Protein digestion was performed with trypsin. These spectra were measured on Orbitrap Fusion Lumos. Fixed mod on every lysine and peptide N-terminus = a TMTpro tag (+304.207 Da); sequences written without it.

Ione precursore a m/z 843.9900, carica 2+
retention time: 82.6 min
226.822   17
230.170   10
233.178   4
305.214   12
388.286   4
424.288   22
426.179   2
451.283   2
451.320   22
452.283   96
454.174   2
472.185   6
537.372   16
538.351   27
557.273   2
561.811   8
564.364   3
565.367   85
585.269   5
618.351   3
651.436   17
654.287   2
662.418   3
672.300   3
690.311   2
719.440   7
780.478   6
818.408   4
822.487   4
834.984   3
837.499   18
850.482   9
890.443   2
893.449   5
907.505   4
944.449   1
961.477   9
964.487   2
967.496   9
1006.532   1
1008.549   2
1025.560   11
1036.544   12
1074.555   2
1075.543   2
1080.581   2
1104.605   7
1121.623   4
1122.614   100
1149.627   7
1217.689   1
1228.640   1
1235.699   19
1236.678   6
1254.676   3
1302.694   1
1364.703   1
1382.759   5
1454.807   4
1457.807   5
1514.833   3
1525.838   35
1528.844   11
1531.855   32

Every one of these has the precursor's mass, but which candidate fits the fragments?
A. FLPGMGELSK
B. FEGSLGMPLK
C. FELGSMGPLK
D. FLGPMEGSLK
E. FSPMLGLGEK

A
Series b and y, matched ions: 18 for A, 5 for B, 5 for C, 13 for D and 5 for E.

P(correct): 0.99
Identified fragments: cleaved tag 305.21 | a1 424.29 | y1 451.32 | b1 452.28 | internal PGMGE 472.19 | a2 537.37 | y2 538.35 | y8²⁺ 561.81 | b2 565.37 | internal PGMGEL 585.27 | y9²⁺ 618.35 | y3 651.44 | b3 662.42 | b4 719.44 | y4 780.48 | a5 822.49 | prec-H2O²⁺ 834.98 | y5 837.50 | b5 850.48 | b6 907.51 | a7 1008.55 | y7 1025.56 | b7 1036.54 | y8-H2O 1104.61 | y8 1122.61 | b8 1149.63 | y9-H2O 1217.69 | y9 1235.70